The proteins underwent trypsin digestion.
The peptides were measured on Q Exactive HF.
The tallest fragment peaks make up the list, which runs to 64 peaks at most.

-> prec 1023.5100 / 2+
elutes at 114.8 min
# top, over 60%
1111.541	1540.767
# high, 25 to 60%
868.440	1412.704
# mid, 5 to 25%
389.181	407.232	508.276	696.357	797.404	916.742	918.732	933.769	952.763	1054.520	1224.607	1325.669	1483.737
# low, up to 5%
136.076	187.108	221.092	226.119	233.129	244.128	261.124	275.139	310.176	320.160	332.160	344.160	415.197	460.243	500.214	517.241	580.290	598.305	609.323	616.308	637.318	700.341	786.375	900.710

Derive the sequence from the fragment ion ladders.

Precursor (2+) at m/z 1023.5100: neutral mass 2045.005 Da.

y ions: C-terminus first, starting mass water plus a proton (19.018):
y2 310.176: +291.158 = possibly K + Y (order not shown)
y3 407.232: +97.056 = P
y4 508.276: +101.044 = T
y5 609.323: +101.047 = T
y6 696.357: +87.034 = S
y7 797.404: +101.047 = T
y8 868.440: +71.036 = A
y9 1054.520: +186.080 = W
y10 1111.541: +57.021 = G
y12 1325.669: +214.128 = possibly L/I + T (order not shown)
y13 1412.704: +87.035 = S
y14 1483.737: +71.033 = A
y15 1540.767: +57.030 = G
Taking the last y ion from MH+ leaves 505.25 = residues not identified by this step

b series, reading in from the N-terminus, initial value a proton (1.007):
b2 221.092: +220.085 = possibly G + Y (order not shown)
b3 320.160: +99.068 = V

Given the precursor mass, the b ion at 320.160 and the y ion at 1540.767 break bonds that are 186.09 apart: possibly W, or S + V (order not shown)

These singly charged ions give only part of the sequence: [gap 220.085]V[gap 186.09]GAS[gap 214.128]GWATSTTP[gap 291.158].

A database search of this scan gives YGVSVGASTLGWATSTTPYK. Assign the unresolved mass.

YG accounts for the 220.085 gap (calc. 220.085).
SV accounts for the 186.09 gap (calc. 186.100).
TL accounts for the 214.128 gap (calc. 214.132).
YK accounts for the 291.158 gap (calc. 291.158).
Peptide mass: 2045.011 Da (calculated).

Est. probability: 0.99
Fragment ions: {"Imm-Y": 136.076, "internal-VS": 187.108, "b(2)": 221.092, "internal-GVS-H2O": 226.119, "internal-PY-CO": 233.129, "internal-GVS": 244.128, "internal-PY": 261.124, "y(2)": 310.176, "b(3)": 320.160, "b(4)-H2O": 389.181, "y(3)": 407.232, "y(4)": 508.276, "y(5)": 609.323, "b(7)-H2O": 616.308, "y(6)": 696.357, "y(7)": 797.404, "y(8)": 868.440, "y(9)": 1054.520, "y(10)": 1111.541, "y(12)": 1325.669, "y(13)": 1412.704, "y(14)": 1483.737, "y(15)": 1540.767}